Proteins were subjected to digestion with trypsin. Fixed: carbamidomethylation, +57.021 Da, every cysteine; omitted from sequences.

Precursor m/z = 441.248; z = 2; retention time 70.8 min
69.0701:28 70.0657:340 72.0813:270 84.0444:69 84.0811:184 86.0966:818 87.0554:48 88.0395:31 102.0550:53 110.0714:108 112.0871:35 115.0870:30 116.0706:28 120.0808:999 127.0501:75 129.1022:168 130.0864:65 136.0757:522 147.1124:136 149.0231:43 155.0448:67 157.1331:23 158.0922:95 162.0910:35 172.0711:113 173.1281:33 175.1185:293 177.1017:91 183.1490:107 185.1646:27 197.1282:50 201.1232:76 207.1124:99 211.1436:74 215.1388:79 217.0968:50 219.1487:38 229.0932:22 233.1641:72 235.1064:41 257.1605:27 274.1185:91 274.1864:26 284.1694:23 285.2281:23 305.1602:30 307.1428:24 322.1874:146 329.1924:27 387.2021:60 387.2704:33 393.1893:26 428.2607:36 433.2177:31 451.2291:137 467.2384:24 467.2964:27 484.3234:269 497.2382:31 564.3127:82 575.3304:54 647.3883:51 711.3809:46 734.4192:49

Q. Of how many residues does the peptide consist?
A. Residue count: 7.

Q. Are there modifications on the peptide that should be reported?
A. No, none to report.

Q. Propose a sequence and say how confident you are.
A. FSYPIVR
ID confidence: almost certain, 99%
Other candidates: none

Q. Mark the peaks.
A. y1 = 175.1185, y2 = 274.1864, y3 = 387.2704, y4 = 484.3234, y5 = 647.3883, y6 = 734.4192, b2 = 235.1064, y1-NH3 = 158.0922, y2-NH3 = 257.1605, y4-NH3 = 467.2964, b2-H2O = 217.0968, a2 = 207.1124, PI-CO internal = 183.1490, PI internal = 211.1436, Imm-P = 70.0657, Imm-V = 72.0813, Imm-L/I = 86.0966, Imm-R-NH3 = 112.0871, Imm-F = 120.0808, Imm-Y = 136.0757

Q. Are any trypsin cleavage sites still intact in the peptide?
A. No missed cleavages.

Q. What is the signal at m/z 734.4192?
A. m/z 734.4192 corresponds to y6, i.e. the last 6 residues (SYPIVR), charge 1+.